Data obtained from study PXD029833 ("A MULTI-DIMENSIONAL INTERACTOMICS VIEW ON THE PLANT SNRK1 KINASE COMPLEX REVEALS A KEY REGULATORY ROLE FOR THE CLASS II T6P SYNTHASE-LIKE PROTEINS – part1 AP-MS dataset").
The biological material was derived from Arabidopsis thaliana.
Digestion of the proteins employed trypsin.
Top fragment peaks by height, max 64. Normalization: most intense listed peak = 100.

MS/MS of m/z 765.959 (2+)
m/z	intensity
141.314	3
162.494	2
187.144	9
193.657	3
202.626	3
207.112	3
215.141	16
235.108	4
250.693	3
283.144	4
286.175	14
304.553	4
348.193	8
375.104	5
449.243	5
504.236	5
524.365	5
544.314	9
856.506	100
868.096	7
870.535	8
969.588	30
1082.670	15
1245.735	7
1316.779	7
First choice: TLAYLLPIVQLMR (prob. 0.90)
Modified residues: none; Molecular formula: C72H123N17O17S; Monoisotopic mass: 1529.9004 Da; Bond coverage: 5 of 12; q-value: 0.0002; Organism: Arabidopsis thaliana; Precursor neutral mass: 1529.903 Da
Annotation:
141.314	3	unassigned
162.494	2	unassigned
187.144	9	a2
193.657	3	unassigned
202.626	3	unassigned
207.112	3	int(AY-CO)
215.141	16	b2
235.108	4	int(AY)
250.693	3	unassigned
283.144	4	unassigned
286.175	14	b3
304.553	4	unassigned
348.193	8	int(LAY)
375.104	5	unassigned
449.243	5	b4
504.236	5	unassigned
524.365	5	unassigned
544.314	9	b5-H2O
856.506	100	y7
868.096	7	unassigned
870.535	8	unassigned
969.588	30	y8
1082.670	15	y9
1245.735	7	y10
1316.779	7	y11